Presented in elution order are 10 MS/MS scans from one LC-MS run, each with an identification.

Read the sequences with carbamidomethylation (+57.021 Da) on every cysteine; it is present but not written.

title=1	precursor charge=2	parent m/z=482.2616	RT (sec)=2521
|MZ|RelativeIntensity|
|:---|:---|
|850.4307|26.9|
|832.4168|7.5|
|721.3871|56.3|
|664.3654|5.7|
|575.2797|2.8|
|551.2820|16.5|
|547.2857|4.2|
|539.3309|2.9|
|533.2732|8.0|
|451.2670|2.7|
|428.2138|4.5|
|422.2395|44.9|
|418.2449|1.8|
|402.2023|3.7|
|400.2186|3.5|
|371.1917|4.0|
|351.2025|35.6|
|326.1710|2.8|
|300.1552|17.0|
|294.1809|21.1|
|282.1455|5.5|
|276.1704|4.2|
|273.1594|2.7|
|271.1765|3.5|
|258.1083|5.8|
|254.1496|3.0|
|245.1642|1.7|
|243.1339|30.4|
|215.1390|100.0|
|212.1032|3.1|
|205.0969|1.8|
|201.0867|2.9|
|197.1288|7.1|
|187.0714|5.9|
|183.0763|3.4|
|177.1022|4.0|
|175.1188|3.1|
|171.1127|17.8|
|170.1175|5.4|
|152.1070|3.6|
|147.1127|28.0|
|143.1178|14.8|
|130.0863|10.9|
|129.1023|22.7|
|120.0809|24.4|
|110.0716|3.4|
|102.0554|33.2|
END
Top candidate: LEGLEAGFK (0.99)
Modifications: none; Molecular formula: C44H70N10O14; Backbone bonds with an ion: 8 of 8; Order not fixed by the main ion series: none
Identified fragments: 102.0554 (imm. E), 120.0809 (imm. F), 129.1023 (y1-H2O), 130.0863 (y1-NH3), 143.1178 (internal GL-CO), 147.1127 (y1), 171.1127 (internal GL), 177.1022 (internal GF-CO), 183.0763 (internal EA-H2O), 187.0714 (internal EG), 201.0867 (internal EA), 205.0969 (internal GF), 215.1390 (a2), 243.1339 (b2), 258.1083 (internal EAG), 276.1704 (y2-H2O), 282.1455 (b3-H2O), 294.1809 (y2), 300.1552 (b3), 351.2025 (y3), 371.1917 (internal GLEA), 422.2395 (y4), 533.2732 (y5-H2O), 551.2820 (y5), 664.3654 (y6), 721.3871 (y7), 832.4168 (y8-H2O), 850.4307 (y8)

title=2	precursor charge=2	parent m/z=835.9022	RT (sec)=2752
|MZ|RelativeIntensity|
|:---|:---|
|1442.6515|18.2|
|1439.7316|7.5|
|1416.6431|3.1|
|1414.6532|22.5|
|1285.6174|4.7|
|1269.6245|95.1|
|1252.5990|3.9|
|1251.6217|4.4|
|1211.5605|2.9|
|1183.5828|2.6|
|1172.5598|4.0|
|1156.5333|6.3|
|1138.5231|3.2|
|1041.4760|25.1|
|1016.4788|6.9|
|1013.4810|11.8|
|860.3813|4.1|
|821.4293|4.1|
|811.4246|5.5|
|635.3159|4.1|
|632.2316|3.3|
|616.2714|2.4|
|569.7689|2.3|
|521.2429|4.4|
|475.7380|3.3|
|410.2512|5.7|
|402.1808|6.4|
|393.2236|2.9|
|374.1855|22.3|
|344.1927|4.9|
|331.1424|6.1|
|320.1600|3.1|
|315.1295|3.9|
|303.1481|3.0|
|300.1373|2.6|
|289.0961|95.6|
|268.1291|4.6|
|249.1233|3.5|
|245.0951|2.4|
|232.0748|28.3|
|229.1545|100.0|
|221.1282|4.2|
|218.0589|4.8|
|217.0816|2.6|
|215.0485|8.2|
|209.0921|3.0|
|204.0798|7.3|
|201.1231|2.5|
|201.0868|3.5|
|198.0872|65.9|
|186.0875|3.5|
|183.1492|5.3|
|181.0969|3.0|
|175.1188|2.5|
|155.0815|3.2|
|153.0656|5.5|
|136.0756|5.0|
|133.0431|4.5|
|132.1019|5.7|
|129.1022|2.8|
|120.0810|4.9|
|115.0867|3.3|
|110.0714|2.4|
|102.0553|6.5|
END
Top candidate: ACGLPGVRPGTSCEPI (0.99)
Modifications: only the fixed ones; Molecular formula: C69H115N21O23S2; Backbone bonds with an ion: 7 of 15; From protein: Aconitate hydratase B (Synpcc7942_0903, Q31PT6); Order not fixed by the main ion series: A1-C2, P5-V7, P9-E14
Identified fragments: 102.0553 (imm. E), 132.1019 (y1), 133.0431 (imm. C(cam)), 155.0815 (internal PG), 204.0798 (a2), 218.0589 (internal CG), 229.1545 (y2), 232.0748 (b2), 289.0961 (b3), 331.1424 (internal CGL), 374.1855 (a4), 402.1808 (b4), 410.2512 (internal PGVR), 632.2316 (internal PGTSCE), 635.3159 (y12++), 811.4246 (b8), 860.3813 (y8), 1016.4788 (y9), 1251.6217 (y12-H2O), 1252.5990 (y12-NH3), 1269.6245 (y12), 1414.6532 (a14), 1439.7316 (y14), 1442.6515 (b14)

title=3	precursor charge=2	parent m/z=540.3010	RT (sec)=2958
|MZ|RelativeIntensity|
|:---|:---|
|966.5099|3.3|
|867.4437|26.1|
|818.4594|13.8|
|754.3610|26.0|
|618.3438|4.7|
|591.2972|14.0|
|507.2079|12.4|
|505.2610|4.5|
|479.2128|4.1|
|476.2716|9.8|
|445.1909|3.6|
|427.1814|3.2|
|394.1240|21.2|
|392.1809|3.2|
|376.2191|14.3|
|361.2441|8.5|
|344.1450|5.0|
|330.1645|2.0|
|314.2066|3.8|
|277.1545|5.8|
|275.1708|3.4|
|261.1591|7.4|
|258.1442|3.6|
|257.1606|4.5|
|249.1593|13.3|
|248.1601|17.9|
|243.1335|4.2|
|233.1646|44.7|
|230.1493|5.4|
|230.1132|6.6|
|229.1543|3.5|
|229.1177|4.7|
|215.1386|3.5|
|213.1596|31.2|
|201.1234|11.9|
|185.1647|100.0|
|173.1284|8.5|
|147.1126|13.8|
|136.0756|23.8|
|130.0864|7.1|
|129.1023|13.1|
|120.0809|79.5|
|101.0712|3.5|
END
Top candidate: LVIYDDLTK (0.99)
Modifications: none; Molecular formula: C50H82N10O16; Backbone bonds with an ion: 8 of 8; Order not fixed by the main ion series: none
Identified fragments: 129.1023 (y1-H2O), 130.0864 (y1-NH3), 136.0756 (imm. Y), 147.1126 (y1), 185.1647 (a2), 201.1234 (internal DL-CO), 213.1596 (b2), 215.1386 (internal LT), 229.1177 (internal DL), 230.1493 (y2-H2O), 248.1601 (y2), 249.1593 (internal IY-CO), 277.1545 (internal IY), 330.1645 (internal DLT), 344.1450 (internal DDL), 361.2441 (y3), 392.1809 (internal IYD), 394.1240 (internal YDD), 445.1909 (internal DDLT), 476.2716 (y4), 507.2079 (internal IYDD), 591.2972 (y5), 754.3610 (y6), 867.4437 (y7), 966.5099 (y8)

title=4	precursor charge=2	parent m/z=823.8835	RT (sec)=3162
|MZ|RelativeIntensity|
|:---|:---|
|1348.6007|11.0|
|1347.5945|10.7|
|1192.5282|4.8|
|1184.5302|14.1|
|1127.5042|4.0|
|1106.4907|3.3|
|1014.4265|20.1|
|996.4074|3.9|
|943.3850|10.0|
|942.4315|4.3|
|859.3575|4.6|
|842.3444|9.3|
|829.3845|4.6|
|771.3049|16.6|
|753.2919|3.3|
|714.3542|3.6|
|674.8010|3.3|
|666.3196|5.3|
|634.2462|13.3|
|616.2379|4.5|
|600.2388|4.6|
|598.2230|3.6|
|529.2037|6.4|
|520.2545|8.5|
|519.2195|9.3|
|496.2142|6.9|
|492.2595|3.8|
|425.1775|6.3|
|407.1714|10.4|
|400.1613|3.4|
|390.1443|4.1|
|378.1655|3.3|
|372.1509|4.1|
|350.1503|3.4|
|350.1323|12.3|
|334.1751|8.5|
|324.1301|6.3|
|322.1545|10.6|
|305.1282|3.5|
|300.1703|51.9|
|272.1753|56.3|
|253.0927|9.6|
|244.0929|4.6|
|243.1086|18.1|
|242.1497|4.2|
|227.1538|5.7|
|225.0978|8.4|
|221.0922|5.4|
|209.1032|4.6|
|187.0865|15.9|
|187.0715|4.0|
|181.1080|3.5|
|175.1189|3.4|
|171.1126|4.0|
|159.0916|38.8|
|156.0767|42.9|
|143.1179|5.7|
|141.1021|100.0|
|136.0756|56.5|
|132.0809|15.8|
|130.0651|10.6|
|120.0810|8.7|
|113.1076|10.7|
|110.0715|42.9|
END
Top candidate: IWYGIATAHDFESH (0.99)
Modifications: none; Molecular formula: C77H103N19O22; Backbone bonds with an ion: 12 of 13; From protein: Photosystem I P700 chlorophyll a apoprotein A2 (psaB, Q31LJ1); Order not fixed by the main ion series: I1-W2
Identified fragments: 110.0715 (imm. H), 120.0810 (imm. F), 136.0756 (imm. Y), 143.1179 (internal GI-CO), 156.0767 (y1), 159.0916 (imm. W), 171.1126 (internal GI), 181.1080 (internal AH-CO), 209.1032 (internal AH), 221.0922 (internal YG), 225.0978 (y2-H2O), 242.1497 (internal GIA), 243.1086 (y2), 253.0927 (internal HD), 272.1753 (a2), 300.1703 (b2), 322.1545 (internal WY-CO), 324.1301 (internal AHD), 334.1751 (internal YGI), 350.1503 (internal WY), 372.1509 (y3), 400.1613 (internal HDF), 407.1714 (internal WYG), 425.1775 (internal TAHD), 492.2595 (a4), 519.2195 (y4), 520.2545 (b4), 529.2037 (internal HDFE), 616.2379 (y5-H2O), 634.2462 (y5), 753.2919 (y6-H2O), 771.3049 (y6), 842.3444 (y7), 943.3850 (y8), 996.4074 (y9-H2O), 1014.4265 (y9), 1127.5042 (y10), 1184.5302 (y11), 1347.5945 (y12), 1348.6007 (y12 isotope)

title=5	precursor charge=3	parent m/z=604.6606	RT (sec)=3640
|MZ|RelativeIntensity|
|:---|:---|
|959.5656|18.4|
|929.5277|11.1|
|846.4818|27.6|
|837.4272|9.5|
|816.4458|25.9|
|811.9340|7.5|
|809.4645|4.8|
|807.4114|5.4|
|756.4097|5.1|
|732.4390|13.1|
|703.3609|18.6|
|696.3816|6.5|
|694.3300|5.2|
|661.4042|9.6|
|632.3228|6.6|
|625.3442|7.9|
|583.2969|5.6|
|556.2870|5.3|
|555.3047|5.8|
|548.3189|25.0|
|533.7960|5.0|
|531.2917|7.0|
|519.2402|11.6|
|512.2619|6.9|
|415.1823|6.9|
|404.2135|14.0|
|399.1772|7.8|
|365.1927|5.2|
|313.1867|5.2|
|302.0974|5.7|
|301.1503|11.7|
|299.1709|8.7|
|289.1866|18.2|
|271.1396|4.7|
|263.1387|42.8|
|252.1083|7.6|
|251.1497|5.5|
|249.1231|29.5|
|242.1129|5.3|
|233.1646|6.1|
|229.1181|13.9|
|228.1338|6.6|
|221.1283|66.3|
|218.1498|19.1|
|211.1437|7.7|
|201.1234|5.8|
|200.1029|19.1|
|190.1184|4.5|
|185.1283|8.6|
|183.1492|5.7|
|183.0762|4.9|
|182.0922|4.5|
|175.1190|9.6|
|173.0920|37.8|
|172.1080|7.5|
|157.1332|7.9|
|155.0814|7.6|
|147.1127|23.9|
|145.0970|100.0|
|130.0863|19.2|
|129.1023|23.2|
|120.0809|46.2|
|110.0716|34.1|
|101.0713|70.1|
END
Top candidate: TAQALFNHLIALDDAAK (0.99)
Modifications: none; Molecular formula: C81H130N22O25; Backbone bonds with an ion: 12 of 16; From protein: Photosystem II protein PsbQ (Synpcc7942_1678, Q31ML1); Order not fixed by the main ion series: T1-A2, A4-N7
Identified fragments: 101.0713 (imm. Q), 110.0716 (imm. H), 120.0809 (imm. F), 129.1023 (y1-H2O), 130.0863 (y1-NH3), 145.0970 (y3++), 147.1127 (y1), 155.0814 (b2-H2O), 157.1332 (internal AL-CO), 172.1080 (internal AQ-CO), 173.0920 (b2), 185.1283 (internal AL), 200.1029 (internal AQ), 201.1234 (y2-NH3), 218.1498 (y2), 229.1181 (internal LD), 251.1497 (internal HL), 252.1083 (internal NH), 271.1396 (internal AQA), 289.1866 (y3), 301.1503 (b3), 302.0974 (internal DDA), 313.1867 (internal QAL), 365.1927 (internal NHL), 399.1772 (internal FNH), 404.2135 (y4), 415.1823 (internal ALDD), 512.2619 (internal LFNH), 519.2402 (y5), 533.7960 (y10++), 555.3047 (b10++), 632.3228 (y6), 703.3609 (y7), 756.4097 (y14++), 811.9340 (y15-NH3++), 816.4458 (y8), 929.5277 (y9)

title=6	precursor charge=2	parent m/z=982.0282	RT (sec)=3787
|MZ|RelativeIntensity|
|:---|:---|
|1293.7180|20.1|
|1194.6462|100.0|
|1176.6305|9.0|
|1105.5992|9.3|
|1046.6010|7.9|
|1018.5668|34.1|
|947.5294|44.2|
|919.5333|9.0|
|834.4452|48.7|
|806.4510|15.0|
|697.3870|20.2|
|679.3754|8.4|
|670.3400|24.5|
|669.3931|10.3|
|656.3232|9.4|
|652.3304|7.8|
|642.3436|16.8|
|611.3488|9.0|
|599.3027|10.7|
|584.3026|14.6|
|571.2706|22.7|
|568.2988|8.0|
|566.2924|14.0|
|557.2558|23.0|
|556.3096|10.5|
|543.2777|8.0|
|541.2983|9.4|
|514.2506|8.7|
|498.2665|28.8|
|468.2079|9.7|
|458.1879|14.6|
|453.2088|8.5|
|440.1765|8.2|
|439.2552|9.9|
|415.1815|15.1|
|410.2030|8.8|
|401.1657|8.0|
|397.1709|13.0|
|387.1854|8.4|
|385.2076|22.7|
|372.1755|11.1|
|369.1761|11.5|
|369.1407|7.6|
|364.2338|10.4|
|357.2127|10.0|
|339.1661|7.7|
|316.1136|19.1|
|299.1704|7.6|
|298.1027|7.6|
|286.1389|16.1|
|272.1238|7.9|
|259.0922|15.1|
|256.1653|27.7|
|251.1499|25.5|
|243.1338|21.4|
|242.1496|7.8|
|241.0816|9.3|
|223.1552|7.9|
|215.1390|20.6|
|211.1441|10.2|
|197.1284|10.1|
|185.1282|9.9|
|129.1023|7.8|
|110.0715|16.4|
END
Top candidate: AAIEEGVVPGGGTTLLHLASA (0.90)
Modifications: none; Molecular formula: C86H143N23O29; Backbone bonds with an ion: 8 of 20; From protein: Chaperonin GroEL 2 (groEL2, Q5N3T6); Order not fixed by the main ion series: A1-I3, P9-L15, H17-A21
Identified fragments: 110.0715 (imm. H), 256.1653 (b3), 286.1389 (internal EGV), 298.1027 (internal EEG-H2O), 316.1136 (internal EEG), 357.2127 (a4), 364.2338 (internal LLH), 372.1755 (internal IEE), 385.2076 (b4), 415.1815 (internal EEGV), 498.2665 (y5), 514.2506 (b5), 543.2777 (a6), 571.2706 (b6), 611.3488 (y6), 642.3436 (a7), 652.3304 (b7-H2O), 670.3400 (b7), 1176.6305 (y13-H2O), 1194.6462 (y13), 1293.7180 (y14)

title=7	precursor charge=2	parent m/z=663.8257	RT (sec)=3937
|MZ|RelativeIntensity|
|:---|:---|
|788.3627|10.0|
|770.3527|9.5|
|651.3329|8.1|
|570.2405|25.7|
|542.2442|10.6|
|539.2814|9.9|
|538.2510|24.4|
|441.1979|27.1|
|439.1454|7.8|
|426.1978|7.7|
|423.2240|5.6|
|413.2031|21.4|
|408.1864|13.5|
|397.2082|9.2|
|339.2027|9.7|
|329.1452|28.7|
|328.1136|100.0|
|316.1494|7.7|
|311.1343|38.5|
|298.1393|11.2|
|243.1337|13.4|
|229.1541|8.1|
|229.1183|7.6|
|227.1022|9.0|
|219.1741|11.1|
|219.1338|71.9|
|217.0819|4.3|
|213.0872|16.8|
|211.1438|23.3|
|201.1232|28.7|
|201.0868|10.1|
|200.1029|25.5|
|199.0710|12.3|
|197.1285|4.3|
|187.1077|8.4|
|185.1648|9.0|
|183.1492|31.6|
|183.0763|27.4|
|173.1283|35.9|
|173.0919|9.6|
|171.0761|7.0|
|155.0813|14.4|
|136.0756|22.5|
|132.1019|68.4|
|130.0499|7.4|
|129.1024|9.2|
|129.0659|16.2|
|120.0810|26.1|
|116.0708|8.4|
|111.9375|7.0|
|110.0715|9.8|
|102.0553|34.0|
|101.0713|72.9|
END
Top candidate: EAQPLPDDLESL (0.99)
Modifications: none; Molecular formula: C57H91N13O23; Backbone bonds with an ion: 6 of 11; From protein: Methyltransferase type 11 domain-containing protein (Synpcc7942_0496, Q31QZ1); Order not fixed by the main ion series: E1-A2, P6-E10
Identified fragments: 101.0713 (imm. Q), 102.0553 (a1), 132.1019 (y1), 173.0919 (a2), 183.0763 (b2-H2O), 201.0868 (b2), 201.1232 (y2-H2O), 219.1338 (y2), 311.1343 (b3-H2O), 328.1136 (internal PDD), 329.1452 (b3), 339.2027 (internal QPL), 408.1864 (b4-H2O), 423.2240 (internal PLPD), 426.1978 (b4), 441.1979 (internal LPDD), 538.2510 (internal PLPDD), 539.2814 (b5), 570.2405 (internal PDDLE), 651.3329 (internal PLPDDL), 770.3527 (y7-H2O), 788.3627 (y7)

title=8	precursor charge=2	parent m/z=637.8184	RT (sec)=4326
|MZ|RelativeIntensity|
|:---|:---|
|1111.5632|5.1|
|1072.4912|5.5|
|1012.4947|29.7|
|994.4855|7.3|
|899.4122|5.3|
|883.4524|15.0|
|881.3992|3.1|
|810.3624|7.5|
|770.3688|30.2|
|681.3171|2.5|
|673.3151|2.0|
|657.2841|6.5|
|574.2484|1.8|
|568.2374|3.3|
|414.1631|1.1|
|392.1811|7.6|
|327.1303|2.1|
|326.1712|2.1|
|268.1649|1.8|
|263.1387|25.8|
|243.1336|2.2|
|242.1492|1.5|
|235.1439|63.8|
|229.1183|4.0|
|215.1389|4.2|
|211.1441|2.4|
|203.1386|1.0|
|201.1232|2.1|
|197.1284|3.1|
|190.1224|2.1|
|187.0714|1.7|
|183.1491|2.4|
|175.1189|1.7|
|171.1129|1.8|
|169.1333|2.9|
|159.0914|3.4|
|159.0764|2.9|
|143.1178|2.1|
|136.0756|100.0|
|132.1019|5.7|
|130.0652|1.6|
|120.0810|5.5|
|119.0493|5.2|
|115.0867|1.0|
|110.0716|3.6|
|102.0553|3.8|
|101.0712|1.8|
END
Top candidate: GENIDQLLEMI (0.99)
Modifications: none; Molecular formula: C54H91N13O20S; Backbone bonds with an ion: 6 of 10; Order not fixed by the main ion series: G1-E2, N3-Q6
Identified fragments: 101.0712 (imm. Q), 102.0553 (imm. E), 132.1019 (y1), 159.0764 (a2), 187.0714 (b2), 392.1811 (y3), 657.2841 (b6), 770.3688 (b7), 883.4524 (b8), 994.4855 (b9-H2O), 1012.4947 (b9)

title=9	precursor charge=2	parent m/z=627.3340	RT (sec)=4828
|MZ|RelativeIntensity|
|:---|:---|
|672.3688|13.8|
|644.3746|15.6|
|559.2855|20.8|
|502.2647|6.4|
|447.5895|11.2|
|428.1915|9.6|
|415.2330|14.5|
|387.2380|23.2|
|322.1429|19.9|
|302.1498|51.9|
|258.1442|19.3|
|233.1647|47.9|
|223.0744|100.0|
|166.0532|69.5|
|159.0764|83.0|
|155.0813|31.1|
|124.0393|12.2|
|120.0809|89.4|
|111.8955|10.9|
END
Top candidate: FIPGFISGIVGM[Oxidation] (0.85); else something unlisted (0.15)
Modifications: oxidation on M12; Molecular formula: C60H92N12O15S; Backbone bonds with an ion: 4 of 11; Order not fixed by the main ion series: F1-G4, F5-I9
Identified fragments: 120.0809 (imm. F), 155.0813 (internal PG), 159.0764 (y2-CH4SO), 166.0532 (y1), 223.0744 (y2), 233.1647 (a2), 258.1442 (y3-CH4SO), 302.1498 (internal PGF), 322.1429 (y3), 387.2380 (a4), 415.2330 (b4), 502.2647 (internal PGFIS), 559.2855 (internal PGFISG)

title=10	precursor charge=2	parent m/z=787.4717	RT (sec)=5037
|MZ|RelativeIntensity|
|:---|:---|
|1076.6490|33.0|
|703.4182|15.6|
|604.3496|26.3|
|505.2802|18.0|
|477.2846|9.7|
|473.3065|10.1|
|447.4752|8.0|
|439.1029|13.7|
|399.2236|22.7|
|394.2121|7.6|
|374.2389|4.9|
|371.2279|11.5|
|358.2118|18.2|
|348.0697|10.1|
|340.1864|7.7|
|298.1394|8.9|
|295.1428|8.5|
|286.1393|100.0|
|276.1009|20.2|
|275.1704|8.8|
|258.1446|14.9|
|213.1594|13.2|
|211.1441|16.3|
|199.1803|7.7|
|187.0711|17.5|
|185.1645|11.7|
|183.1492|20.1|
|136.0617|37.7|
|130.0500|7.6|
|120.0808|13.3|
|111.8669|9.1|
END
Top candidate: ADVLVPIFFVVVGAK (0.99)
Modifications: none; Molecular formula: C78H124N16O18; Backbone bonds with an ion: 7 of 14; Order not fixed by the main ion series: A1-D2, P6-V10, G13-K15
Identified fragments: 120.0808 (imm. F), 183.1492 (internal PI-CO), 185.1645 (internal VL-CO), 187.0711 (b2), 211.1441 (internal PI), 213.1594 (internal VL), 258.1446 (a3), 275.1704 (y3), 286.1393 (b3), 295.1428 (internal FF), 358.2118 (internal PIF), 371.2279 (a4), 374.2389 (y4), 394.2121 (internal FFV), 399.2236 (b4), 473.3065 (y5), 505.2802 (internal PIFF), 604.3496 (internal PIFFV), 703.4182 (internal PIFFVV), 1076.6490 (y10)

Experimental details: Derived from Synechococcus elongatus PCC 7942 = FACHB-805. Conditions of this sample: strain: PCC 7942; material: isolated thylakoid membranes; genotype: wild type; medium: BG11; treatment: growth light (40 µmol photons m-2 s-1); time: 14 days. The proteins were cleaved with trypsin. Spectra from Q Exactive.